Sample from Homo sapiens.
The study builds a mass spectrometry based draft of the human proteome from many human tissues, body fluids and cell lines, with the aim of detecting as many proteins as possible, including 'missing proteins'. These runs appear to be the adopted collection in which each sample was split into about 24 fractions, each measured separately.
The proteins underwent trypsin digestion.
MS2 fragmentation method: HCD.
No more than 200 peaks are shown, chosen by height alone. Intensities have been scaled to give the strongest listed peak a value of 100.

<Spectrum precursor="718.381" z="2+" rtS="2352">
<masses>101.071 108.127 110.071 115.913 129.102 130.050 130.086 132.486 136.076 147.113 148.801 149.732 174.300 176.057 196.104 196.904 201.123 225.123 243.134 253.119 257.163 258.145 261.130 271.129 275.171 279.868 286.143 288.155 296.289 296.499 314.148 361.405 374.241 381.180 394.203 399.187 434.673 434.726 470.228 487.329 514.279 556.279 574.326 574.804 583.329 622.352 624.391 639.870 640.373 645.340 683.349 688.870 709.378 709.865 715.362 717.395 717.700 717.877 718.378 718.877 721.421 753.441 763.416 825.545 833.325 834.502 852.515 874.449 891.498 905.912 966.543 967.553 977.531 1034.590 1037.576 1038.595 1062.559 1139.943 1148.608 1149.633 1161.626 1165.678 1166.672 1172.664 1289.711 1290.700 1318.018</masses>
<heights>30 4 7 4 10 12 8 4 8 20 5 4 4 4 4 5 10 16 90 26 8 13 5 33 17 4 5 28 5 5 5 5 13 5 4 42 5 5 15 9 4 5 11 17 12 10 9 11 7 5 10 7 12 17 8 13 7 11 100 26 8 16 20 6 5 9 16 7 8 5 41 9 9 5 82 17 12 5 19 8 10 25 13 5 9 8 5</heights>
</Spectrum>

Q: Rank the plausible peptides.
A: [Acetyl]-DLQANVEHLVQK (0.99)

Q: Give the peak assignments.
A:
101.07 Q immonium
110.07 H immonium
129.10 y1-H2O
130.05 a1
130.09 y1-NH3
147.11 y1
243.13 a2
253.12 b2-H2O
257.16 y2-H2O
258.15 y2-NH3
271.13 b2
275.17 y2
314.15 QAN internal
374.24 y3
381.18 b3-H2O
399.19 b3
470.23 b4
487.33 y4
574.33 y10-H2O 2+
574.80 y10-NH3 2+
583.33 y10 2+
624.39 y5
639.87 y11 2+
640.37 y11 2+ iso1
645.34 b11 2+
683.35 b6
709.38 prec-H2O 2+
709.87 prec-NH3 2+
753.44 y6
834.50 y7-H2O
852.52 y7
966.54 y8
967.55 y8 iso1
1037.58 y9
1148.61 y10-NH3

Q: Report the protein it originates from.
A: ATP-dependent 6-phosphofructokinase, muscle type (PFKM, P08237), residues 604 to 615.

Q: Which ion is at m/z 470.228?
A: m/z 470.228 is due to b4, that is, the first 4 residues (DLQA), charge 1+.

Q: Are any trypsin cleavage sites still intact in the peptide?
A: No missed cleavages.